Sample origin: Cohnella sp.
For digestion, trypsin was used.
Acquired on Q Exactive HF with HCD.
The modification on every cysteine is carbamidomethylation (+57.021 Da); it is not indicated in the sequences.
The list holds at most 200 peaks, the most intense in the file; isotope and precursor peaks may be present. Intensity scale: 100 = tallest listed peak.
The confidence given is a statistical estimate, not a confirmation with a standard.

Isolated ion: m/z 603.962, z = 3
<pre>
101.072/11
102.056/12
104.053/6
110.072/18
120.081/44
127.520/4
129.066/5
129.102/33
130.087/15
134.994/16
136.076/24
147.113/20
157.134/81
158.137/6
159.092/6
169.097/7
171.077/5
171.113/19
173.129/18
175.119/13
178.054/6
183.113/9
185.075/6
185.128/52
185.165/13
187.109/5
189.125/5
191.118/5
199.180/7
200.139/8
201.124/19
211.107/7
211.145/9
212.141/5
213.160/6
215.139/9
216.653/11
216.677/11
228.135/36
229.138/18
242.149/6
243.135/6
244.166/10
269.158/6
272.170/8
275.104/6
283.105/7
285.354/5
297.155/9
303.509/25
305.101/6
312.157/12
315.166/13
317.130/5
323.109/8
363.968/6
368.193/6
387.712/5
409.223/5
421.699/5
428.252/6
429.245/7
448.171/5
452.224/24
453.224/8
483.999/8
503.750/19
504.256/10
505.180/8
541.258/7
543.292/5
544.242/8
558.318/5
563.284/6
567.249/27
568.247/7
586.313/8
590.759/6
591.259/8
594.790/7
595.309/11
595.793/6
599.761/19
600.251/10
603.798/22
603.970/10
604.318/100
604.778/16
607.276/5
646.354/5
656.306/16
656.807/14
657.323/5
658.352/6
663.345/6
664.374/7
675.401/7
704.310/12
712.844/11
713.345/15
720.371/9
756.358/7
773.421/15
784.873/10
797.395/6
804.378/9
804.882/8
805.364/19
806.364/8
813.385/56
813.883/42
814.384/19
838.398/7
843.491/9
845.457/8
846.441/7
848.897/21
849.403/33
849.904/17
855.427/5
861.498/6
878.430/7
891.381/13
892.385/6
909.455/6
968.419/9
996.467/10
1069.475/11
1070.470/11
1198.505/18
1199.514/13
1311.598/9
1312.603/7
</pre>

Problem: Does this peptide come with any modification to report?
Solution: None.

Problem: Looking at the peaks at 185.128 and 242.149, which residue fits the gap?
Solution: Here the gap is 57.021, a match for glycine (G) with its residue mass of 57.021.

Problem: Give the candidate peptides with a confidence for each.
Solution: LAGGSLLETYTHDGYGR
ID confidence: very high

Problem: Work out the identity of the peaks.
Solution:
mz,ion
175.119,y1
452.224,y4
567.249,y5
704.310,y6
805.364,y7
968.419,y8
1069.475,y9
1198.505,y10
599.761,y10²⁺
1311.598,y11
656.306,y11²⁺
712.844,y12²⁺
756.358,y13²⁺
784.873,y14²⁺
813.385,y15²⁺
848.897,y16²⁺
185.128,b2
242.149,b3
590.759,y10-H2O²⁺
804.378,y15-H2O²⁺
368.193,b5-H2O
157.134,a2
315.166,internal-GGSL
102.056,Imm-E
110.072,Imm-H
136.076,Imm-Y
158.137,a2 isotope
453.224,y4 isotope
568.247,y5 isotope
591.259,y10-H2O²⁺ isotope
656.807,y11²⁺ isotope
713.345,y12²⁺ isotope
804.882,y15-H2O²⁺ isotope
806.364,y7 isotope
813.883,y15²⁺ isotope
814.384,y15²⁺ 2nd isotope
849.403,y16²⁺ isotope
849.904,y16²⁺ 2nd isotope
1070.470,y9 isotope
1199.514,y10 isotope
1312.603,y11 isotope

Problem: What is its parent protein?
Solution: RHS repeat-associated core domain-containing protein (KB449_32005, A0ABT6TRX3, Cohnella hashimotonis), residues 1062 to 1078.